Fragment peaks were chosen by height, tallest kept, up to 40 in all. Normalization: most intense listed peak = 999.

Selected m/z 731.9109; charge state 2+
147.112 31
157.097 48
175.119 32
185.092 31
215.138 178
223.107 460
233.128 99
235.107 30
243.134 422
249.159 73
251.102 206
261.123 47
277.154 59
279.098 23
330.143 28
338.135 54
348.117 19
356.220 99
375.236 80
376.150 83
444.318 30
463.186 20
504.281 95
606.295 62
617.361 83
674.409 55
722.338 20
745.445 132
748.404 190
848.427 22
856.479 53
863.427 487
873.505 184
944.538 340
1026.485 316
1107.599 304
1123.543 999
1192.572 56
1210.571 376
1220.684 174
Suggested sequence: LELYAQATEALLK, 0.99
Mods: none; Molecular formula: C67H111N15O21; Calculated mass: 1461.8079 Da; Precursor mass error: -0.4 ppm; Bond coverage: 8 of 12; Species: Homo sapiens; Order taken from the database: L1-E2, T8-E9, A10-L12
Peak annotations:
y1: 147.112
a2: 215.138
b2: 243.134
b3: 356.220
y4: 444.318
y6: 674.409
y7: 745.445
y8-NH3: 856.479
y8: 873.505
y9: 944.538
y10: 1107.599
y11: 1220.684

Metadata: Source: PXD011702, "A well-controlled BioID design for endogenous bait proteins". Biological source: Homo sapiens. Protease for the digest: trypsin. Instrument used: Q Exactive. These are deconvoluted peaks, so an ion of higher charge, the precursor included, can appear at its 1+ m/z.